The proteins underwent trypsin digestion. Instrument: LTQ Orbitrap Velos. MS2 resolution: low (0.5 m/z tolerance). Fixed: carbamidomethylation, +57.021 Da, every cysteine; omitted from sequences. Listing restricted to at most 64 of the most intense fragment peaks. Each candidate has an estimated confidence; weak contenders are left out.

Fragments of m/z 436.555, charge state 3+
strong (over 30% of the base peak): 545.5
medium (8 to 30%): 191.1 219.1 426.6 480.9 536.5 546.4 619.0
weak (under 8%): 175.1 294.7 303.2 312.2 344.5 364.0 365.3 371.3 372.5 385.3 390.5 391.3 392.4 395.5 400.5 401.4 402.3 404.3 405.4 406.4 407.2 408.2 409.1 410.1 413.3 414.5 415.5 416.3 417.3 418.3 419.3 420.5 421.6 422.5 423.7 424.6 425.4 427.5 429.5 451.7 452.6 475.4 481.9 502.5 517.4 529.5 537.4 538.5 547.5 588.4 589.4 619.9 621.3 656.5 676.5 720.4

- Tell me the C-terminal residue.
  R = arginine.

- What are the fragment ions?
  175.1 (y1), 312.2 (y2), 588.4 (y4), 480.9 (y7++), 545.5 (y8++), 619.0 (y9++), 219.1 (b2), 621.3 (b5), 536.5 (y8-H2O++), 191.1 (a2), 589.4 (y4 isotope)

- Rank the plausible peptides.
  AFECLVYLHR
Certainty: confident

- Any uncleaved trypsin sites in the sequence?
  Zero.

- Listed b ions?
  b2 and b5.

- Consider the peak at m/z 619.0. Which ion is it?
  m/z 619.0, ion y9++, the last 9 residues (FECLVYLHR), charge 2+.